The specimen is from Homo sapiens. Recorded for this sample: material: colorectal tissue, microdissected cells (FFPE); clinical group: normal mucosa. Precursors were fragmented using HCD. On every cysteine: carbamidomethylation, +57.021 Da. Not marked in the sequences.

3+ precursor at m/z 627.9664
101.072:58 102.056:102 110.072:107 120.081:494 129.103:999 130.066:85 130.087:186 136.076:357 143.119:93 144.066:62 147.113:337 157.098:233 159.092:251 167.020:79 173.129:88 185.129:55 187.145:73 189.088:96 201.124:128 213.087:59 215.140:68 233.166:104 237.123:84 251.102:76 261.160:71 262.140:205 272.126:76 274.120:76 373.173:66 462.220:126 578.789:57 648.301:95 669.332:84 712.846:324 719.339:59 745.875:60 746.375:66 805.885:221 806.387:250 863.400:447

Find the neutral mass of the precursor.
Neutral mass: 1880.877 Da; formula: (m/z − 1.00728) × 3.

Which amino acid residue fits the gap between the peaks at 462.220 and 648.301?
A difference of 186.081 is observed; it matches tryptophan (W), residue mass 186.079.

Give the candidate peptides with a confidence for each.
- GVDWSLREGYAWAEDK, 0.99

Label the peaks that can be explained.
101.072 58 ?
102.056 102 imm E
110.072 107 ?
120.081 494 ?
129.103 999 a2
130.066 85 ?
130.087 186 y1-NH3
136.076 357 imm Y
143.119 93 ?
144.066 62 ?
147.113 337 y1
157.098 233 b2
159.092 251 imm W
167.020 79 ?
173.129 88 int(SL-CO)
185.129 55 ?
187.145 73 ?
189.088 96 ?
201.124 128 int(SL)
213.087 59 ?
215.140 68 ?
233.166 104 ?
237.123 84 ?
251.102 76 ?
261.160 71 ?
262.140 205 y2
272.126 76 b3
274.120 76 int(WS)
373.173 66 y3-H2O
462.220 126 y4
578.789 57 ?
648.301 95 y5
669.332 84 y11 2+
712.846 324 y12 2+
719.339 59 y6
745.875 60 ?
746.375 66 ?
805.885 221 y13 2+
806.387 250 y13 2+ M+1
863.400 447 y14 2+

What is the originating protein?
RNA-splicing ligase RtcB homolog (RTCB, Q9Y3I0), residues 175 to 190.

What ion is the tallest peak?
Identity of m/z 129.103: a2 - the first 2 residues (GV), charge 1+, minus CO.

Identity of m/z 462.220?
The ion y4 accounts for m/z 462.220: the last 4 residues (AEDK), charge 1+.